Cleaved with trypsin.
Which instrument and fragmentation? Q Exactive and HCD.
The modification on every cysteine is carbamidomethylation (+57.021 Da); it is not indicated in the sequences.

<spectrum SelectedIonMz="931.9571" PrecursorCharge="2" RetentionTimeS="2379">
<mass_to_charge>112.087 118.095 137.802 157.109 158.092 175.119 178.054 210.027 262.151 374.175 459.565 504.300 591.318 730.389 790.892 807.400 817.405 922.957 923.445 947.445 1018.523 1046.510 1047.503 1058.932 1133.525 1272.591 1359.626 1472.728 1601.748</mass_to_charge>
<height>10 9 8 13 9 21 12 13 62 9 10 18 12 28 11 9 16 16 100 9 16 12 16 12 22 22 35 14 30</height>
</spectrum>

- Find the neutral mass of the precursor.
  The calculation (m/z − 1.00728) × 2 returns 1861.900 Da.

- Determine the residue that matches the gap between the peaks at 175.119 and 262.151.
  The interval measures 87.032 and matches serine (S), residue mass 87.032.

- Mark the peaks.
  precursor-NH3++ at 923.445; y2 at 262.151; y12 at 1359.626; b14 at 1601.748; b6 at 730.389; y10 at 1133.525; b11 at 1272.591; y1 at 175.119; b4 at 504.300; y7 at 817.405; precursor-H2O++ at 922.957; b13 at 1472.728; y1-H2O at 157.109; b9 at 1046.510; y5 at 591.318; imm. R-NH3 at 112.087; b8 at 947.445; y1-NH3 at 158.092

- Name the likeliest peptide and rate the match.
  #1 RYALPEGCVPETVESR	0.99

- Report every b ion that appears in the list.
  b4, b6, b8, b9, b11, b13 and b14.